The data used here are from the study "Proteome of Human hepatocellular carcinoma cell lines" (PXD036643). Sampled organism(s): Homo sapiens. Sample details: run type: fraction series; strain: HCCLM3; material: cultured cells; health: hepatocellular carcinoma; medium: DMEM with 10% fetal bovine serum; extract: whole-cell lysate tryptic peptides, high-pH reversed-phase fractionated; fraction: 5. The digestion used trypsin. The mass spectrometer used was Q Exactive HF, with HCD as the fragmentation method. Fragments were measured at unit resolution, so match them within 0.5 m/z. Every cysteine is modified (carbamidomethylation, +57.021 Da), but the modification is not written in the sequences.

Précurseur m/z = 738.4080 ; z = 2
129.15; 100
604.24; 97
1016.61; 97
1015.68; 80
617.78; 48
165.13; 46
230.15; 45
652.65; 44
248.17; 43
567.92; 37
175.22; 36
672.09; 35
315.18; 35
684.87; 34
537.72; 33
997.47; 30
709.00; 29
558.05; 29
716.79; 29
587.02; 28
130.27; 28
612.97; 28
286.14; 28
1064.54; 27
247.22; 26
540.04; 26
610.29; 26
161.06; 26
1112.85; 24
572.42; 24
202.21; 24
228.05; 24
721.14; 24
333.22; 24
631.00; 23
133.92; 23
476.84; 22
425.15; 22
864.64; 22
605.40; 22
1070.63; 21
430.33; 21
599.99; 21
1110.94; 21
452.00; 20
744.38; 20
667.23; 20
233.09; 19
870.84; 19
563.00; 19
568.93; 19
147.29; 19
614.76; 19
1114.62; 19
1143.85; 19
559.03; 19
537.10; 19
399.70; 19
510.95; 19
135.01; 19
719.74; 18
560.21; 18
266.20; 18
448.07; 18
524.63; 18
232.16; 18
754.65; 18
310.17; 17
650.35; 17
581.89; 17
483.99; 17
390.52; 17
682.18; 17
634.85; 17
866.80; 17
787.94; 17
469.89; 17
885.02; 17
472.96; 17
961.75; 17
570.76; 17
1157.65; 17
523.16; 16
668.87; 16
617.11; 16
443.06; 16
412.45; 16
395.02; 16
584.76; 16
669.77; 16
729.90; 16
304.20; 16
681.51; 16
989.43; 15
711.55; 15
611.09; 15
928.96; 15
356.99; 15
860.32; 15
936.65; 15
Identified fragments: 248.17 y2 | 604.24 y6 | 1015.68 y10 | 1143.85 y11 | 175.22 b2 | 232.16 b3 | 333.22 b4 | 744.38 b8 | 1070.63 b11 | 1157.65 b12 | 129.15 y1-H2O | 315.18 b4-H2O | 605.40 y6+i
Best candidate: SSGTKPSVKPTSATK, 99%
Monoisotopic mass: 1474.7991 Da
Precursor mass error: +1.6 ppm
Share of listed intensity explained: 21%
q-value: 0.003
Source protein: Zinc finger protein 638 (ZNF638, Q14966)
Residues: 613-627
Taxon: Homo sapiens
Neutral mass: 1474.801 Da